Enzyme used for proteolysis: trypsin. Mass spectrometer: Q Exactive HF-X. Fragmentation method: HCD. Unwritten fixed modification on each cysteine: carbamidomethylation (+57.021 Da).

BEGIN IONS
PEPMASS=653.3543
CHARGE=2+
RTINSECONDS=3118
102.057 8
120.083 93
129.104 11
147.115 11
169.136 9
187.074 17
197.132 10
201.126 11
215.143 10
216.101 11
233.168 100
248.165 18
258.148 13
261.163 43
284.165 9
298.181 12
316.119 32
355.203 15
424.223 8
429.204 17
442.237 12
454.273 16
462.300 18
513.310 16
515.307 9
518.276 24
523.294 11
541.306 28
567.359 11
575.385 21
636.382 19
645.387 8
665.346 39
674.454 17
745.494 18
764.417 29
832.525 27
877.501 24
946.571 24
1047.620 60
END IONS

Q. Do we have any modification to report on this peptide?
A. No, there is none to report.

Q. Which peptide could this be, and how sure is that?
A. ADEILVFGATGGR (0.99)

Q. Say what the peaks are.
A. y6 = 518.276, y7 = 665.346, y8 = 764.417, y9 = 877.501, b2 = 187.074, b3 = 316.119, b4 = 429.204, int(TGG) = 216.101, imm. E = 102.057, imm. F = 120.083

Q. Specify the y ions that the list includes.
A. y6, y7, y8 and y9.